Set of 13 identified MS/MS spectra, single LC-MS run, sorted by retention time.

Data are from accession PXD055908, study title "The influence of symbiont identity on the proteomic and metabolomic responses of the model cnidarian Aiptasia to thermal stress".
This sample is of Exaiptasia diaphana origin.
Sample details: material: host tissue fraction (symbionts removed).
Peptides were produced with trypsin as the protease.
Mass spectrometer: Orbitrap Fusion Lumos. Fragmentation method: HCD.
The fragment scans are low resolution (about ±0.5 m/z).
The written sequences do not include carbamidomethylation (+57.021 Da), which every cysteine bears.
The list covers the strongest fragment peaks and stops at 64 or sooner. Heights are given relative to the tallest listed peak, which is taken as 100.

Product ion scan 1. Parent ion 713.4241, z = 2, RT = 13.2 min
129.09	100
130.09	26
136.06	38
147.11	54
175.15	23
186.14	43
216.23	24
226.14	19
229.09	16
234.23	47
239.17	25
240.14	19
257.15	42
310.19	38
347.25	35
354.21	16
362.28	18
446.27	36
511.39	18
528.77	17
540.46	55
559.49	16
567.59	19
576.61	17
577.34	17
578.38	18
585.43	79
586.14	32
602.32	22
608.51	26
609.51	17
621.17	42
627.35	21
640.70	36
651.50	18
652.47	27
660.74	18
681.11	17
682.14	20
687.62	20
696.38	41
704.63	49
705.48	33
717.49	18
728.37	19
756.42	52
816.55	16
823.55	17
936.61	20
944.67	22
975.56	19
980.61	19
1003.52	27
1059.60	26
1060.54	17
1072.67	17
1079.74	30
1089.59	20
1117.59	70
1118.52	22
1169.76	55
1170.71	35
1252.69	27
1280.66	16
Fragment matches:
y1 +K	147.11
y2 +S	234.23
y3 +L	347.25
y4 +V	446.27
y5 +I	559.49
y7 +QE	816.55
y8 +K	944.67
y9 +Q	1072.67
y10 +P	1169.76
y10++	585.43
y11++ +A	621.17
b2 +GK	186.14
b3 +A	257.15
b4 +P	354.21
b9	980.61
b10 +V	1079.74
b10++	540.46
y1-H2O	129.09
y2-H2O	216.23
b3-H2O	239.17
a3	229.09
p-H2O++	704.63
y10 isotope	1170.71
Shortlist: {"GKAPQKQEIVLSK": 0.99}
Chemical formula: C63H112N18O19 | Cleavages seen: 10 of 12 | Neutral mass: 1424.834 Da

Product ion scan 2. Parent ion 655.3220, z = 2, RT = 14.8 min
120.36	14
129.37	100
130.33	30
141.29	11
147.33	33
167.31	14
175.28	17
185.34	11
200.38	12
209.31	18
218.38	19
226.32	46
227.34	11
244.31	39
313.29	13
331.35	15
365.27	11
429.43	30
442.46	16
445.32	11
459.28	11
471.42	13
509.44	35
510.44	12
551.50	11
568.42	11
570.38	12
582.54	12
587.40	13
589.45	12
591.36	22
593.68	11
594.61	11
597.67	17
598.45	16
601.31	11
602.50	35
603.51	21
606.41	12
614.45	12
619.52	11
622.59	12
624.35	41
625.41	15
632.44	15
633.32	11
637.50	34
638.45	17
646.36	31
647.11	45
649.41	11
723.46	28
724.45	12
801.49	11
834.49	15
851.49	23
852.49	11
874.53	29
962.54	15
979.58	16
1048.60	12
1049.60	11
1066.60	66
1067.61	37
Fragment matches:
y1 +K	147.33
y2 +A	218.38
y3 +F	365.27
y5 +GS	509.44
y6 +D	624.35
y7 +V	723.46
y8 +Q	851.49
y9 +Q	979.58
y10 +S	1066.60
b2 +DK	244.31
b3 +S	331.35
b4 +Q	459.28
b5 +Q	587.40
b7 +VD	801.49
y6-H2O	606.41
y8-NH3	834.49
y9-NH3	962.54
y10-H2O	1048.60
b5-NH3	570.38
p-H2O++	646.36
y5 isotope	510.44
y6 isotope	625.41
y7 isotope	724.45
y8 isotope	852.49
y10 isotope	1067.61
Shortlist: {"DKSQQVDGSFAK": 0.99}
Chemical formula: C55H88N16O21 | Cleavages seen: 9 of 11 | Neutral mass: 1308.629 Da

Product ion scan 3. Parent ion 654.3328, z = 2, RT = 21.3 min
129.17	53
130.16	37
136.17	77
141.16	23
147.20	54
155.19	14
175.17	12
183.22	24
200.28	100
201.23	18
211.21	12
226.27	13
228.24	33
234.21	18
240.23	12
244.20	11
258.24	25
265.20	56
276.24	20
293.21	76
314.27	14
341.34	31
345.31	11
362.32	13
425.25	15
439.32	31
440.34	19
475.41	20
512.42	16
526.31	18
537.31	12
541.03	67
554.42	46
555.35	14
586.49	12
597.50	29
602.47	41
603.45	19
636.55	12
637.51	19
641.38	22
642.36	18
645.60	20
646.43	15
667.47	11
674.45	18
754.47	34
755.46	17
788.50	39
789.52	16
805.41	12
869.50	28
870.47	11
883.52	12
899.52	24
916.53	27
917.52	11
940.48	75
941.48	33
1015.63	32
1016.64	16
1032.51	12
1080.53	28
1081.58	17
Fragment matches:
y1 +K	147.20
y2 +S	234.21
y3 +Q	362.32
y4 +L	475.41
y5 +Q	603.45
y6 +A	674.45
y7 +N	788.50
y8 +Q	916.53
y9 +V	1015.63
b2 +YE	293.21
y1-H2O	129.17
y8-NH3	899.52
a2	265.20
a7	805.41
p-H2O++	645.60
y7 isotope	789.52
y8 isotope	917.52
y9 isotope	1016.64
Shortlist: {"YEVQNAQLQSK": 0.99}
Chemical formula: C56H90N16O20 | Cleavages seen: 9 of 10 | Protein's organism: Exaiptasia diaphana | Neutral mass: 1306.651 Da

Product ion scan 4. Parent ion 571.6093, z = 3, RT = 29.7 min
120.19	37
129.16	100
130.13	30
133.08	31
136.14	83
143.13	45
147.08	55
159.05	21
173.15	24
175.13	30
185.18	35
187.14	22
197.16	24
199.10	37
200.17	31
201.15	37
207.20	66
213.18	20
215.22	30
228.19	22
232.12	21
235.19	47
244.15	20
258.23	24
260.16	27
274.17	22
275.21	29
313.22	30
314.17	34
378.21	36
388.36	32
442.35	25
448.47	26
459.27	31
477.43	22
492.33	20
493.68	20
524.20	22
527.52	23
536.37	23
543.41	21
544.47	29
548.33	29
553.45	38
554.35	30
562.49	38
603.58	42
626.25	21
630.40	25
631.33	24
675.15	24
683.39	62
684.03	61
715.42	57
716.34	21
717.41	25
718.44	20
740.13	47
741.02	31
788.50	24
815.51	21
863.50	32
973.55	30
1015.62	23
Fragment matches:
y1 +K	147.08
y4 +SGS	378.21
y5 +V	477.43
y6 +A	548.33
y9 +DAE	863.50
y12++ +VDK	603.58
y13++ +C	683.39
y14++ +I	740.13
y14+++	493.68
b2 +AY	235.19
y1-H2O	129.16
y3-NH3	274.17
a2	207.20
immonium Y	136.14
Shortlist: {"AYICVDKDAEAVSGSK": 0.99}
Chemical formula: C72H117N19O27S | Cleavages seen: 8 of 15 | Neutral mass: 1711.806 Da

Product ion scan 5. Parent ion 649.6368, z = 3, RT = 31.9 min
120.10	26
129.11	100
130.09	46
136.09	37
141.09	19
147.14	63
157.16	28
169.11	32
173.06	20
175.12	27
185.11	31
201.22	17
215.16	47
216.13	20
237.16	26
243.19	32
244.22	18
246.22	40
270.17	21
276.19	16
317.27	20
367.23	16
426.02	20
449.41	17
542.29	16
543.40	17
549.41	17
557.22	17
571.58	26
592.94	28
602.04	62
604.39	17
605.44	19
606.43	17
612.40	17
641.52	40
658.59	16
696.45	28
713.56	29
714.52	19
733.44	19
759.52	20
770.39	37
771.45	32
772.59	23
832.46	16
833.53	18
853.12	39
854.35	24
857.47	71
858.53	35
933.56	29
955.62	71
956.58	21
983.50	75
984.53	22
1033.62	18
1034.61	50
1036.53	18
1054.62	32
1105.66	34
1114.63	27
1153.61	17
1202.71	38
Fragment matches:
y1 +K	147.14
y4 +TNS	449.41
y5 +Y	612.40
y8 +ENK	983.50
y14++	853.12
b2 +LE	243.19
b14++	857.47
y1-H2O	129.11
a2	215.16
b10++ or y10-H2O++	604.39
immonium Y	136.09
y8 isotope	984.53
Shortlist: {"LEYDNSELENKYTNSK": 0.99}
Chemical formula: C83H127N21O33 | Cleavages seen: 6 of 15 | Neutral mass: 1945.889 Da

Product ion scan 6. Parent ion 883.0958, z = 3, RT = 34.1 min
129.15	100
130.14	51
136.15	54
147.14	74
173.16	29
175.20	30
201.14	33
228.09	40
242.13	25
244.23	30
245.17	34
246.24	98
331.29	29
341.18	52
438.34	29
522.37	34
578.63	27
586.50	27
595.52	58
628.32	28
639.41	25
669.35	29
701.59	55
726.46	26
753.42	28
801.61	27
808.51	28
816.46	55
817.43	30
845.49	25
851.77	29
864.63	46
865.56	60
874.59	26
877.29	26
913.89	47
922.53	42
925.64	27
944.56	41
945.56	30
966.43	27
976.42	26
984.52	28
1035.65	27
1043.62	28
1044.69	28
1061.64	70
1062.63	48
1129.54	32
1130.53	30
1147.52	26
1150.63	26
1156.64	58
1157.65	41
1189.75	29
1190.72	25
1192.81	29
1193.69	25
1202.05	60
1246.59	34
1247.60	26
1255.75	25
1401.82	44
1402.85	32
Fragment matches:
y1 +K	147.14
y2 +V	246.24
y9	1061.64
y10 +K	1189.75
y10++	595.52
y12 +PD	1401.82
y12++	701.59
y16++	925.64
y17++ +T	976.42
b10	984.52
b11 +Y	1147.52
b12 +V	1246.59
b22++	1202.05
b22+++	801.61
y1-H2O	129.15
y9-H2O	1043.62
y18-H2O++	1035.65
b10-H2O	966.43
b11-H2O	1129.54
b22-H2O++	1192.81
a7	669.35
p-H2O+++	877.29
immonium Y	136.15
y9 isotope	1062.63
y10 isotope	1190.72
b12 isotope	1247.60
y12 isotope	1402.85
Shortlist: {"DNGDGTHTVSYVPDKPGRYNIDVK": 0.90}
Chemical formula: C114H175N33O40 | Cleavages seen: 9 of 23 | Protein's organism: Exaiptasia diaphana | Neutral mass: 2646.266 Da

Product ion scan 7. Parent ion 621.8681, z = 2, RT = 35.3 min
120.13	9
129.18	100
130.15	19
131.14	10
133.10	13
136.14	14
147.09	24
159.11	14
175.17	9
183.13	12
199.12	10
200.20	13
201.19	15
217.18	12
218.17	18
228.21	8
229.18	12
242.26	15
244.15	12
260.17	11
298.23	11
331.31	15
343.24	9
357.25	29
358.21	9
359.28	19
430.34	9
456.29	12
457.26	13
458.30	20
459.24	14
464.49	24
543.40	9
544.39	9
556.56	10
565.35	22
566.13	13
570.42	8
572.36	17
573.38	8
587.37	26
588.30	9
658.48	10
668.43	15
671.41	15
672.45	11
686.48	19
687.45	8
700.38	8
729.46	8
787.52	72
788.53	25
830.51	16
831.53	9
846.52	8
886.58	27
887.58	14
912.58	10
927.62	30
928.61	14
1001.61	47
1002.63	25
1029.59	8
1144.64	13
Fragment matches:
y1 +K	147.09
y2 +A	218.17
y3 +I	331.31
y4 +V	430.34
y5 +I	543.40
y6 +D	658.48
y7 +E	787.52
y8 +V	886.58
y9 +D	1001.61
y10++ +K	565.35
b2 +LK	242.26
b3 +D	357.25
b4 +V	456.29
b6 +ED	700.38
b8 +IV	912.58
y1-H2O	129.18
y2-H2O	200.20
y2-NH3	201.19
b3 isotope	358.21
y7 isotope	788.53
y8 isotope	887.58
y9 isotope	1002.63
Shortlist: {"LKDVEDIVIAK": 0.99}
Chemical formula: C56H99N13O18 | Cleavages seen: 10 of 10 | Protein's organism: Exaiptasia diaphana | Neutral mass: 1241.722 Da

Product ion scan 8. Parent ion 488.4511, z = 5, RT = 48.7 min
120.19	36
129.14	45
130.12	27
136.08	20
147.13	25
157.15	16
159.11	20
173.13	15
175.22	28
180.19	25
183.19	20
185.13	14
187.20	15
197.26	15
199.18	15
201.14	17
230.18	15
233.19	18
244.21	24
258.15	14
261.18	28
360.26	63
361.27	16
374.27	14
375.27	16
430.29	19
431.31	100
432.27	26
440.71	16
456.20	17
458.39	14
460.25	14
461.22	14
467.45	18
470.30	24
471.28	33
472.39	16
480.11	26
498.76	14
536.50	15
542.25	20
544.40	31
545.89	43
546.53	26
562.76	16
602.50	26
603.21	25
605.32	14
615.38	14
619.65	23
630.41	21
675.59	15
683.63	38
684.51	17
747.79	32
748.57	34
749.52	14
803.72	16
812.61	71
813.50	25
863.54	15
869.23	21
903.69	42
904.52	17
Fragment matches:
y1 +R	175.22
y3 +GQ	360.26
y4 +A	431.31
y5 +L	544.40
y6 +A	615.38
b2 +KT	230.18
b4 +VE	458.39
b10++	619.65
b11++ +Q	683.63
b12++ +E	747.79
b13++ +E	812.61
b14++ +L	869.23
y1-H2O	157.15
b7-NH3	863.54
b15-H2O++	903.69
y3 isotope	361.27
y4 isotope	432.27
Shortlist: {"KTVEHERDELQEELSALAGQR": 0.99}
Chemical formula: C101H168N32O38 | Cleavages seen: 12 of 20 | Protein's organism: Exaiptasia diaphana | Neutral mass: 2437.219 Da

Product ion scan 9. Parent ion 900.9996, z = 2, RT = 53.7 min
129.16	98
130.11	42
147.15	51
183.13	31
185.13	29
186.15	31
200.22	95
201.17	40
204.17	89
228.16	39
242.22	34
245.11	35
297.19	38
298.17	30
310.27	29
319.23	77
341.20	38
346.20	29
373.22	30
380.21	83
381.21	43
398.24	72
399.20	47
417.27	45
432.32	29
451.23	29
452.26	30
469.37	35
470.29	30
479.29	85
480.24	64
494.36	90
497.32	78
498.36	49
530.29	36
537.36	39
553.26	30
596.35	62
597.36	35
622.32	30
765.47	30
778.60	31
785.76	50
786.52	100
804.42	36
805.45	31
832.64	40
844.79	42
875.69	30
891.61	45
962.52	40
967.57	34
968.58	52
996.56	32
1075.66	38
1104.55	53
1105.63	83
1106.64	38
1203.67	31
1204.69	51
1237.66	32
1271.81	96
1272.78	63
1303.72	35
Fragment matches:
y1 +K	147.15
y2 +Y	310.27
y4 +PS	494.36
y5 +Q	622.32
y8 +VQI	962.52
y9 +L	1075.66
y11 +PV	1271.81
y15++	844.79
b5	530.29
y1-H2O	129.16
a2	183.13
y11 isotope	1272.78
Shortlist: {"IPM(+15.99)TAPVLVQIQPSYK": 0.99}
Chemical formula: C83H137N19O23S | Cleavages seen: 8 of 15 | Protein's organism: Exaiptasia diaphana | Neutral mass: 1799.985 Da

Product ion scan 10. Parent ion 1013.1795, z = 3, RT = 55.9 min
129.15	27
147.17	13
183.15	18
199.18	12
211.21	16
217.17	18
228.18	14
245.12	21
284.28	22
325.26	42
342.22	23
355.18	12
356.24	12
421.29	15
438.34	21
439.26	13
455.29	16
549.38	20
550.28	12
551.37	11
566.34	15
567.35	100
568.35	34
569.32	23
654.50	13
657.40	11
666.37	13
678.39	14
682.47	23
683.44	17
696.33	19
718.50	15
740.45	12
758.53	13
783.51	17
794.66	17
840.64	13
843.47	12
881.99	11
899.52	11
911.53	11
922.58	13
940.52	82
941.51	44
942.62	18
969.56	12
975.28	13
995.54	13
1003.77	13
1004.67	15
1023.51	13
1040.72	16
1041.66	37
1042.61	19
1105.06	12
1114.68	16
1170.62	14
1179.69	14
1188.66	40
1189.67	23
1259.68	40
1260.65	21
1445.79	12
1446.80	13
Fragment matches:
y1 +K	147.17
y2 +H	284.28
y5 +PGE	567.35
y6 +E	696.33
y7 +F	843.47
y8 +P	940.52
y9 +T	1041.66
y10 +F	1188.66
y11 +A	1259.68
y13 +SV	1445.79
y20++	1114.68
b2 +DE	245.12
b3 +P	342.22
b4 +L	455.29
b6 +NL	682.47
b13++	740.45
b15++ +LS	840.64
y1-H2O	129.15
y5-H2O	549.38
y6-H2O	678.39
y8-H2O	922.58
y9-H2O	1023.51
y10-H2O	1170.62
b9-NH3	1004.67
b19-H2O++	1040.72
a2	217.17
y5 isotope	568.35
y8 isotope	941.51
y9 isotope	1042.61
y10 isotope	1189.67
y11 isotope	1260.65
Shortlist: {"DEPLNLKPNDKNTLSVAFTPFEPGEHK": 0.99}
Chemical formula: C136H209N35O44 | Cleavages seen: 17 of 26 | Protein's organism: Exaiptasia diaphana | Neutral mass: 3036.517 Da

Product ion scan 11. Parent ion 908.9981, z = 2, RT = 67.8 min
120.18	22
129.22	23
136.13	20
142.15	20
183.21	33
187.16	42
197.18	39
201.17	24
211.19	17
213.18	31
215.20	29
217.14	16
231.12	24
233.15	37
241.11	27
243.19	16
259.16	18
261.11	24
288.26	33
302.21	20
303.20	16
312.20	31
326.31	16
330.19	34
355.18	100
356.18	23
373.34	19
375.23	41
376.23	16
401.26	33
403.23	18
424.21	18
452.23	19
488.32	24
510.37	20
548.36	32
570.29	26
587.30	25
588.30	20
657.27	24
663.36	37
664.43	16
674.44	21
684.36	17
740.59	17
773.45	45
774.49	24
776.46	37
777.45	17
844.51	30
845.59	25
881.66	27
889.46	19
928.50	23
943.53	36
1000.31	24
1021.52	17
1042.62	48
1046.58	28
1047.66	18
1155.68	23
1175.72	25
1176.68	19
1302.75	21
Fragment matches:
y3 +LLK	373.34
y4 +D	488.32
y5 +V	587.30
y6 +S	674.44
y7 +V	773.45
y10 +SSV	1046.58
y11 +E	1175.72
y1-H2O	129.22
y2-NH3	243.19
y3-H2O	355.18
y5-NH3	570.29
y6-NH3	657.27
y3-H2O isotope	356.18
y7 isotope	774.49
y10 isotope	1047.66
y11 isotope	1176.68
Shortlist: {"AAVTDALESSVVSVDLLK": 0.90}
Chemical formula: C79H137N19O29 | Cleavages seen: 7 of 17 | Protein's organism: Exaiptasia diaphana | Neutral mass: 1815.982 Da

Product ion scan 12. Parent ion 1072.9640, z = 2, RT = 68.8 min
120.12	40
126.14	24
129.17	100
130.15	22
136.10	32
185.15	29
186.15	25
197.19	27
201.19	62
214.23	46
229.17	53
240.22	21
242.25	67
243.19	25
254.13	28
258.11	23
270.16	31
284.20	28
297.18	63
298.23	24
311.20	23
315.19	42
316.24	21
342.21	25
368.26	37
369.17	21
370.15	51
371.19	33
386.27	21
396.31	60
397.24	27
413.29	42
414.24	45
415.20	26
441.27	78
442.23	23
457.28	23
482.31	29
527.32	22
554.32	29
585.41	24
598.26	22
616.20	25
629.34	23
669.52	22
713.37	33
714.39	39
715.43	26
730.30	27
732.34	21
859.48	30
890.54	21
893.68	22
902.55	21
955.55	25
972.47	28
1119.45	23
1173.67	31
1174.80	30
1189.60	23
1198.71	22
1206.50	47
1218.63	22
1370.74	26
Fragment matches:
y5	616.20
y6 +N	730.30
y7 +E	859.48
y8 +L	972.47
y9 +F	1119.45
y10 +S	1206.50
y15++	902.55
b2 +DL	229.17
b3 +L	342.21
b10	1173.67
y5-H2O	598.26
y10-NH3	1189.60
a2	201.19
a6	585.41
immonium F	120.12
immonium Y	136.10
Shortlist: {"DLLPSSYYSFLENHECGN": 0.90}
Chemical formula: C94H133N23O33S | Cleavages seen: 8 of 17 | Protein's organism: Exaiptasia diaphana | Neutral mass: 2143.913 Da

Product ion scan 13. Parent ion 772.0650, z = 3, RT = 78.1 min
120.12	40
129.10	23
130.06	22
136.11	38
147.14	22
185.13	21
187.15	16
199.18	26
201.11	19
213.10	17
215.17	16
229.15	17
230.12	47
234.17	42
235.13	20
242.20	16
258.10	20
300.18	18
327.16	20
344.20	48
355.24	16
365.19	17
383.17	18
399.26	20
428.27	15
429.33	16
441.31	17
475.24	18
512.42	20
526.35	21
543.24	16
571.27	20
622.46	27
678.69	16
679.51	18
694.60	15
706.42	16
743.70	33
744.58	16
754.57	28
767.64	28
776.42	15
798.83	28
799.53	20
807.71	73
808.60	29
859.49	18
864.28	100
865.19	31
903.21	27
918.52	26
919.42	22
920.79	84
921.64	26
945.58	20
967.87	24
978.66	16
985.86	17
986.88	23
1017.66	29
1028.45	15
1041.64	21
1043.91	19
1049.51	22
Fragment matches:
y1 +K	147.14
y2 +S	234.17
y8	945.58
y11++ +NAL	622.46
y13++ +EL	743.70
y14++ +Q	807.71
y15++ +I	864.28
y16++ +L	920.79
b2 +DN	230.12
b3 +N	344.20
b4 +M	475.24
y1-H2O	129.10
b2-NH3	213.10
b3-NH3	327.16
b5-NH3	571.27
b13-H2O++	754.57
Shortlist: {"DNNMLIQELNALRQQLADSK": 0.99}
Chemical formula: C96H164N30O34S | Cleavages seen: 10 of 19 | Protein's organism: Exaiptasia diaphana | Neutral mass: 2313.173 Da